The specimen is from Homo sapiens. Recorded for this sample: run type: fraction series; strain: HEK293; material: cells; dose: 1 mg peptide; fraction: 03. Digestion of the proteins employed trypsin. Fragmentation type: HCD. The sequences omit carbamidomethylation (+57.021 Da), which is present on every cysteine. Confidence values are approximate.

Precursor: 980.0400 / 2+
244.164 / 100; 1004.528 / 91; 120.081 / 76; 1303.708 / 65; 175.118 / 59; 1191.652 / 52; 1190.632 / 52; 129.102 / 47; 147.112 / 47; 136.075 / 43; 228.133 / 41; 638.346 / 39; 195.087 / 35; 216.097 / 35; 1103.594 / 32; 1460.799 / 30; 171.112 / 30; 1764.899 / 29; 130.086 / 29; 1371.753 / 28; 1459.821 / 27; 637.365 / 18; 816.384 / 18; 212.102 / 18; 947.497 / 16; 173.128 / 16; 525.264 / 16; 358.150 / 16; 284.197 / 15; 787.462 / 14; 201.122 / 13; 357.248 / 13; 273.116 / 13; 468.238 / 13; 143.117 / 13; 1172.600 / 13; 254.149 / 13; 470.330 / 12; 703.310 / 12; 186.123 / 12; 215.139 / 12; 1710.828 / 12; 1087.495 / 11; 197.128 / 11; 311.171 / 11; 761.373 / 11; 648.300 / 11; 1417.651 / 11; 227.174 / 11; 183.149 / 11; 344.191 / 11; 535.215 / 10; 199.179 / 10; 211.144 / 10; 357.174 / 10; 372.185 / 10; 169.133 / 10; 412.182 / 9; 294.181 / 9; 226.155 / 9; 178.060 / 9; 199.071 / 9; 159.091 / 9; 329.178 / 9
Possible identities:
1. GLIN[+0.9840]TGVLSVGADQYLLPK (highly likely)
2. GLINTGVLSVGADQYLLPK selected as M+1 (less likely)
A deamidated peptide is hard to tell from a heavier isotope of the unmodified one.
PTMs: deamidation on N4; Elemental formula: C89H147N21O28; Calculated monoisotopic mass: 1958.0724 Da; Protein: Lysine-specific histone demethylase 2 (KDM1B, Q8NB78); Location: 360-378; Taxon: Homo sapiens
Peak annotations (first sequence): y1-18 129.102 | y1-17 130.086 | immonium Y 136.075 | a2 143.117 | y1 147.112 | b2 171.112 | LS-28 internal 173.128 | LP-28 internal 183.149 | LI-28 internal 199.179 | LS internal 201.122 | LP internal 211.144 | y2-18 226.155 | LI internal 227.174 | VGA internal 228.133 | y2 244.164 | b3 284.197 | y3 357.248 | y4 470.330 | b7-18 638.346 | y9 1004.528 | y10 1103.594 | y11 1190.632 | y12 1303.708 | y14 1459.821